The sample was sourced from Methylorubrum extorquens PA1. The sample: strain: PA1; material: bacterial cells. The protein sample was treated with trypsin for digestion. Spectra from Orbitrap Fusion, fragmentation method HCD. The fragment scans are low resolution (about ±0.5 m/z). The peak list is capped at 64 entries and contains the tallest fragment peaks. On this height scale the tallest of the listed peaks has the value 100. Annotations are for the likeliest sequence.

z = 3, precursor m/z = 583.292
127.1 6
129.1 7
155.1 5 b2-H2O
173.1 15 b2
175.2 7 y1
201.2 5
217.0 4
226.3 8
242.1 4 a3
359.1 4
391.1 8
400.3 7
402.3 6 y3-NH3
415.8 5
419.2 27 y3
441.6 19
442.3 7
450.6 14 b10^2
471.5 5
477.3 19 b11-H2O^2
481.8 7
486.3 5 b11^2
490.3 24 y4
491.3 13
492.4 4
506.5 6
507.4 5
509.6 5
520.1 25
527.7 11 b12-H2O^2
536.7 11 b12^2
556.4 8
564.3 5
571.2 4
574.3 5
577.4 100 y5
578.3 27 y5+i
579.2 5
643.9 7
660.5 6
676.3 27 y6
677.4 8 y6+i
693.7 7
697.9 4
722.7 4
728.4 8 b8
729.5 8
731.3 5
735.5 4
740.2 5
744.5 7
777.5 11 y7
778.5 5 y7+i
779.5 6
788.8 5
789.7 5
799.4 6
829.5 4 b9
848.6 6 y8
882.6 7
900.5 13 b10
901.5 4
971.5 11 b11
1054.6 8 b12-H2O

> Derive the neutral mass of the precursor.
The m/z less the proton mass (1.00728), all multiplied by 3, is 1746.854 Da.

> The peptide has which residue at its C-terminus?
Arginine, i.e. R.

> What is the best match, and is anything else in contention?
GDPGSKGETAATVSAPFR [0.99]

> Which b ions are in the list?
b2, b8, b9, b10, b11 and b12.

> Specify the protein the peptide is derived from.
Collagen-like protein (TK0001_5335, A0A2N9AX65), residues 223 to 240.

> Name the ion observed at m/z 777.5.
m/z 777.5 is labelled y7, which refers to the last 7 residues (TVSAPFR), charge 1+.

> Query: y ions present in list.
y1, y3, y4, y5, y6, y7 and y8.